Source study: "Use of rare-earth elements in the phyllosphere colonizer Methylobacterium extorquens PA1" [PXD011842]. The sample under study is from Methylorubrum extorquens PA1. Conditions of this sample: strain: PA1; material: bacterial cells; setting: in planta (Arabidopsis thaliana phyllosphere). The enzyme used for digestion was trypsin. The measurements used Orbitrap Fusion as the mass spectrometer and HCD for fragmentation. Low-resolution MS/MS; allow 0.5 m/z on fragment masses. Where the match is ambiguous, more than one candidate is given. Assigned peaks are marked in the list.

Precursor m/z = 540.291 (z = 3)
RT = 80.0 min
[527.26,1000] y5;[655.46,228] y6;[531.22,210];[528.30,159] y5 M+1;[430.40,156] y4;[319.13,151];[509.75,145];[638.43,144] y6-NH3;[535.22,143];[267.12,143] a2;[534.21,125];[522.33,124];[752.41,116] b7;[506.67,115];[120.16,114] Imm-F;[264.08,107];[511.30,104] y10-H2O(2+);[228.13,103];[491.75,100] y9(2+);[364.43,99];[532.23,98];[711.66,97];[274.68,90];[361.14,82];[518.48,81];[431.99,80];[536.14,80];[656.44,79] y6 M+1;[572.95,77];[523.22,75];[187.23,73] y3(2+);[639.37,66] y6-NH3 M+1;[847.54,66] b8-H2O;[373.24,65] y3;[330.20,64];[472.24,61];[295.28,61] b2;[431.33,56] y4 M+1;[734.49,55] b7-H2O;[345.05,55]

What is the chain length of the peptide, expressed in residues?
It has 15 residues.

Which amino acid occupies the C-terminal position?
Arginine (R)

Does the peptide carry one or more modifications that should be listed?
None.

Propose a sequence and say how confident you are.
FFATIGDLVQPGPTR (99%)

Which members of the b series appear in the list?
b2 and b7.

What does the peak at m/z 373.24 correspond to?
The ion y3 gives the peak at m/z 373.24; it corresponds to the last 3 residues (PTR), charge 1+.